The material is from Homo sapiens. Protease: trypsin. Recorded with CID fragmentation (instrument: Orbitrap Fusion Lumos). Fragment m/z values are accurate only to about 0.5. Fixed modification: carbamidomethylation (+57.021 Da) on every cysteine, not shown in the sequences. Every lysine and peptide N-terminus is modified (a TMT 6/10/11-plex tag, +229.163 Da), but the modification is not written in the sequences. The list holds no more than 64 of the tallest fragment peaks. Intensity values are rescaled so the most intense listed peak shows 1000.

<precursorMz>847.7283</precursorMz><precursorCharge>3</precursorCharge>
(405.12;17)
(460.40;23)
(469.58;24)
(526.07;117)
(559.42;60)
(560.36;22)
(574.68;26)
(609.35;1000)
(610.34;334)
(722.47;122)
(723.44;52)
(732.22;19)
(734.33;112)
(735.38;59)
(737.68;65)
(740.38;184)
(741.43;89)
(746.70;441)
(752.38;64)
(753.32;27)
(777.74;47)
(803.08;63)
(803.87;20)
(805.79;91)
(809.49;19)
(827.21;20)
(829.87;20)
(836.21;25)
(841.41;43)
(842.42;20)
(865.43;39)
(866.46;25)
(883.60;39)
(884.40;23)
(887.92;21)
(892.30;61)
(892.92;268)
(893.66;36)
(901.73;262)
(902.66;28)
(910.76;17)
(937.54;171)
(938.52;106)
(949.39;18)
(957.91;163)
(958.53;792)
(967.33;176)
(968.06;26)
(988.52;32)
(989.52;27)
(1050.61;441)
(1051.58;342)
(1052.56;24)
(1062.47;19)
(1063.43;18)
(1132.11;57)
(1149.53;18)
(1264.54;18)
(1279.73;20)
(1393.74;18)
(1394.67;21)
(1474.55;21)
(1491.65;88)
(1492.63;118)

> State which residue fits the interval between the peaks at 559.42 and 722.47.
Observed 163.05, residue mass 163.06, matched to tyrosine (Y).

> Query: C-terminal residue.
R, arginine.

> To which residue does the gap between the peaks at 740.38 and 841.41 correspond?
The step is 101.03; threonine (T) has residue mass 101.05 and matches it.

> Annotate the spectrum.
y5+: 609.35
y6+: 740.38
y7+: 841.41
y8+: 988.52
y11+: 1394.67
y12+: 1491.65
y12++: 746.70
y13++: 803.08
b3+: 559.42
b4+: 722.47
b5+: 809.49
b6+: 937.54
b7+: 1050.61
b7++: 526.07
b10+: 1393.74
b14++: 967.33
b14-H2O++: 957.91
b3+ M+1: 560.36
y5+ M+1: 610.34
y6+ M+1: 741.43
y7+ M+1: 842.42
b6+ M+1: 938.52
b7+ M+1: 1051.58

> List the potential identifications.
ESLYSQLPMDCFTMPSYSR
Certainty: secure
Competing matches: none found

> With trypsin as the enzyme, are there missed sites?
No, none.

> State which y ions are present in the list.
y5, y6, y7, y8, y11, y12 and y13.

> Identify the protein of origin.
Phosphatidylinositol 4,5-bisphosphate 3-kinase catalytic subunit alpha isoform (PIK3CA, P42336), residues 291 to 309.